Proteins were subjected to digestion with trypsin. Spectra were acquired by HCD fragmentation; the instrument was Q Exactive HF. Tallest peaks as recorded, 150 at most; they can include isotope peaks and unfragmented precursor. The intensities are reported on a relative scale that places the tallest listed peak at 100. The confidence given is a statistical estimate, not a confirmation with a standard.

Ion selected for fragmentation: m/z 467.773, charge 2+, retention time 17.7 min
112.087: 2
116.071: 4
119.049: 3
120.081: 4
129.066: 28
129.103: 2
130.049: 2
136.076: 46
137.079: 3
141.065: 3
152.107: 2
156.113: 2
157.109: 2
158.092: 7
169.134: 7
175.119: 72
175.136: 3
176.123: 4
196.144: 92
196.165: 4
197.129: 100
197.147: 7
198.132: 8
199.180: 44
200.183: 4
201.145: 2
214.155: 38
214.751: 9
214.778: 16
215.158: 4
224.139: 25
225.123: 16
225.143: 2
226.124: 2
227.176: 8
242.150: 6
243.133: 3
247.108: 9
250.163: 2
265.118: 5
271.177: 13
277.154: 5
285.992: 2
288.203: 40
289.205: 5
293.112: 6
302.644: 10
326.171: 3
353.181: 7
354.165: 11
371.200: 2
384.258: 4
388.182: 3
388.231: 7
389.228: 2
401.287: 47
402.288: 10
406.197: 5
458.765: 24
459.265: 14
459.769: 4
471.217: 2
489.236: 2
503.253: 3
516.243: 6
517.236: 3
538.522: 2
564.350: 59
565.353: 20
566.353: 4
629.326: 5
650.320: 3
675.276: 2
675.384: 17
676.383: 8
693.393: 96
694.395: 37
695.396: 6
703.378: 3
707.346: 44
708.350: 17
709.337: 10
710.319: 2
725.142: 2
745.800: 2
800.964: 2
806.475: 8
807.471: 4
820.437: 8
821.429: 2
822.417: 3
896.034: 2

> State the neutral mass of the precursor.
933.531 Da, which is the difference m/z − 1.00728 multiplied by 2.

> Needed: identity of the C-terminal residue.
R, arginine.

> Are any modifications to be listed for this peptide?
Negative.

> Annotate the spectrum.
y1+ +R 175.119
y2+ +I 288.203
y3+ +L 401.287
y4+ +Y 564.350
y5+ +E 693.393
y6+ +I 806.475
b2+ +QI 242.150
y1-H2O+ 157.109
y1-NH3+ 158.092
y2-NH3+ 271.177
y3-NH3+ 384.258
y5-H2O+ 675.384
b2-H2O+ 224.139
b2-NH3+ 225.123
b3-H2O+ 353.181
b3-NH3+ 354.165
b4-H2O+ 516.243
b5-H2O+ 629.326
a2+ 214.155
prec-H2O++ 458.765
internal LI-CO 199.180
internal LI 227.176
internal IE 243.133
internal EY-CO 265.118
internal YL 277.154
internal EY 293.112
internal IEY 406.197
immonium R-NH3 112.087
immonium Y 136.076
immonium Y 13C 137.079
y1+ 13C 176.123
internal LI-CO 13C 200.183
a2+ 13C 215.158
b2-H2O+ 13C 225.143
b2-NH3+ 13C 226.124
y2+ 13C 289.205
y3+ 13C 402.288
prec-H2O++ 13C 459.265
prec-H2O++ 13C2 459.769
y4+ 13C 565.353
y4+ 13C2 566.353
y5-H2O+ 13C 676.383
y5+ 13C 694.395
y5+ 13C2 695.396
y6+ 13C 807.471

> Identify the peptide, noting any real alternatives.
QIEYLIR
Confidence: 0.99

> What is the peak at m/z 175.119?
That peak, m/z 175.119, is y1+: the last residue (R), charge 1+.